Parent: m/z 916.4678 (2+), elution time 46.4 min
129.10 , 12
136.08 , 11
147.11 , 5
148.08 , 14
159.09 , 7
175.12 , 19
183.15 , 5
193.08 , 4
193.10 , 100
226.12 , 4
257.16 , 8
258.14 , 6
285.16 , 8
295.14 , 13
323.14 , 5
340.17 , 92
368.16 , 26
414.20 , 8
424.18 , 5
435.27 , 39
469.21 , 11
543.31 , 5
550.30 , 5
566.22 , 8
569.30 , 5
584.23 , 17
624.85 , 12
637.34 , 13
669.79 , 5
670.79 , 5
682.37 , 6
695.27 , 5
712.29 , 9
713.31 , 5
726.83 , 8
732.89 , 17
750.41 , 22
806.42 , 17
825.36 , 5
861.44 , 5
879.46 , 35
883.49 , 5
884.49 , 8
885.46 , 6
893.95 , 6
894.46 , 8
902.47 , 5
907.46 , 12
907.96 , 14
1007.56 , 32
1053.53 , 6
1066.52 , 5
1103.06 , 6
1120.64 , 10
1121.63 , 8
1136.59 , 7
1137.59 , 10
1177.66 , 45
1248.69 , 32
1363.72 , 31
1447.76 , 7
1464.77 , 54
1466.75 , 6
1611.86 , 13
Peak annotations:
136.08  imm. Y
175.12  y1
193.10  a1
258.14  int. KE
340.17  a2
368.16  b2
435.27  y3
469.21  b3
550.30  y4
566.22  b4-H2O
584.23  b4
624.85  y11++
637.34  y5
682.37  y12++
712.29  b6
732.89  y13++
750.41  y6
806.42  y14++
879.46  y7
907.46  prec-H2O++
907.96  prec-NH3++
1007.56  y8
1120.64  y9
1177.66  y10
1248.69  y11
1363.72  y12
1447.76  y13-NH3
1464.77  y13
1611.86  y14
Candidates:
#1 (cam)-YFTDAGLKELSDFLR (0.70)

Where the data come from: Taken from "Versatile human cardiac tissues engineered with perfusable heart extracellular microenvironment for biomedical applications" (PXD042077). Organism of origin: Sus scrofa domesticus. Experimental condition: material: decellularized heart extracellular matrix hydrogel. Digest: trypsin. The measurements used Q Exactive HF as the mass spectrometer and HCD for fragmentation.